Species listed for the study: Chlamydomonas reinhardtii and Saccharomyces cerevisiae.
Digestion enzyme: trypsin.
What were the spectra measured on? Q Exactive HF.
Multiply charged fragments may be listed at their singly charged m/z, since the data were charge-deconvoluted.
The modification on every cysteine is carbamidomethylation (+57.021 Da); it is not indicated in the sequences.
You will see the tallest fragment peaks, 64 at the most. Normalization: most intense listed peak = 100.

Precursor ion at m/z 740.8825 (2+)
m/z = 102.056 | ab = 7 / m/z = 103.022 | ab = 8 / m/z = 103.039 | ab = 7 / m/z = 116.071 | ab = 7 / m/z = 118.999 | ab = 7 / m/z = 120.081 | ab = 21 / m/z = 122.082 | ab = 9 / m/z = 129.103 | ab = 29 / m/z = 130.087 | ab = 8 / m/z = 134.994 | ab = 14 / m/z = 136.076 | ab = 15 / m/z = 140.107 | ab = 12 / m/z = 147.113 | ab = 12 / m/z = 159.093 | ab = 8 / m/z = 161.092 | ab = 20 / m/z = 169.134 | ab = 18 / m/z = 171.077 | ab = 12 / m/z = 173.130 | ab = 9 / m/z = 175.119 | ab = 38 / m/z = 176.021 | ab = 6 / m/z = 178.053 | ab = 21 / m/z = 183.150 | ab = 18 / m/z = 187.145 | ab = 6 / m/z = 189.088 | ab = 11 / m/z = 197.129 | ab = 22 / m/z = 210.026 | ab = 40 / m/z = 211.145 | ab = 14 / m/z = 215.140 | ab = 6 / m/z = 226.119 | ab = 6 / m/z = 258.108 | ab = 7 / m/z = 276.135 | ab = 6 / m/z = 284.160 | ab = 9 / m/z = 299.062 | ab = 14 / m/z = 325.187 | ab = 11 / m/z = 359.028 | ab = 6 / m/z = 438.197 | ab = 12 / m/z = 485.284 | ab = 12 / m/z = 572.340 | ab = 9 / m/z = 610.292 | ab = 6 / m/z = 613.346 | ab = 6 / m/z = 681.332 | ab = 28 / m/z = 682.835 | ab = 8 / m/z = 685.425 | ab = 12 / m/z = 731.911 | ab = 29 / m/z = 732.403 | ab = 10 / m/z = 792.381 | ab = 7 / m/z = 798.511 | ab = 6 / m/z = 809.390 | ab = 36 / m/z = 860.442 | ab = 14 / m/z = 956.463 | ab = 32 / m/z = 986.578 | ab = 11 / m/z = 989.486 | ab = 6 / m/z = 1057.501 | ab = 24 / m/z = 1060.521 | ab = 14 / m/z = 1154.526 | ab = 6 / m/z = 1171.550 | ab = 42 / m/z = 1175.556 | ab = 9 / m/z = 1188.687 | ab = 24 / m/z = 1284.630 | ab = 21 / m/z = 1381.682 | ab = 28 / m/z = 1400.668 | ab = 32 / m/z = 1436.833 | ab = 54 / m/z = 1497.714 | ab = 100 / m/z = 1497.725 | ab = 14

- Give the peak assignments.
  m/z 175.119: y_1
m/z 610.292: y_5
m/z 681.332: y_6
m/z 809.390: y_7
m/z 956.463: y_8
m/z 1057.501: y_9
m/z 1171.550: y_10
m/z 1284.630: y_11
m/z 1381.682: y_12
m/z 197.129: b_2
m/z 1154.526: y_10-NH3
m/z 682.835: y_12-NH3 2+
m/z 169.134: a_2
m/z 325.187: internal PLN
m/z 120.081: immonium F
m/z 136.076: immonium Y

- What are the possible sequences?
  - VPLNTFQANYASR | 0.99